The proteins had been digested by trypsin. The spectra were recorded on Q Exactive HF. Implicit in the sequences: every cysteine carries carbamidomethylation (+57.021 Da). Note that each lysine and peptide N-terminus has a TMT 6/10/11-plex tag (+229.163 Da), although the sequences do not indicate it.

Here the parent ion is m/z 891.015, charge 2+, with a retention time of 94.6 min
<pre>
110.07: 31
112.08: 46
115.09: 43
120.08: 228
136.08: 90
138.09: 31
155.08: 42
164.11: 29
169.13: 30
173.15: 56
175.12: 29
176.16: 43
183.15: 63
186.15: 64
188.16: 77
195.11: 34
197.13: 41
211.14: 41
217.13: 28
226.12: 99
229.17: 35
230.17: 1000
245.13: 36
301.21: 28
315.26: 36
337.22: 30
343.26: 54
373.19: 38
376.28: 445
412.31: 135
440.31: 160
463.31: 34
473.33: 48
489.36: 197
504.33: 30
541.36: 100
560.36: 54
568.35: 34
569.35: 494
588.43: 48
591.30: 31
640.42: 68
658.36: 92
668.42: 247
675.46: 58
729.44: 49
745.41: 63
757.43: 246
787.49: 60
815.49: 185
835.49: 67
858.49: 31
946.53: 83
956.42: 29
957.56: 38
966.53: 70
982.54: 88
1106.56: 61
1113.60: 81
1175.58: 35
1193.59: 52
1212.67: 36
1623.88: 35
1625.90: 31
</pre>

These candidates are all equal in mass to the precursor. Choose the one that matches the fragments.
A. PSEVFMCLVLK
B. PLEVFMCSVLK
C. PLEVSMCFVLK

The peptide is PLEVFMCSVLK (B).

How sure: firm
Marked peaks: 120.08: immonium F; 230.17: whole tag; 376.28: y(1); 412.31: a(2); 440.31: b(2); 489.36: y(2); 541.36: a(3); 569.35: b(3); 588.43: y(3); 640.42: a(4); 668.42: b(4); 675.46: y(4); 787.49: a(5); 815.49: b(5); 835.49: y(5); 946.53: b(6); 966.53: y(6); 1106.56: b(7); 1113.60: y(7); 1175.58: b(8)-H2O; 1193.59: b(8); 1212.67: y(8)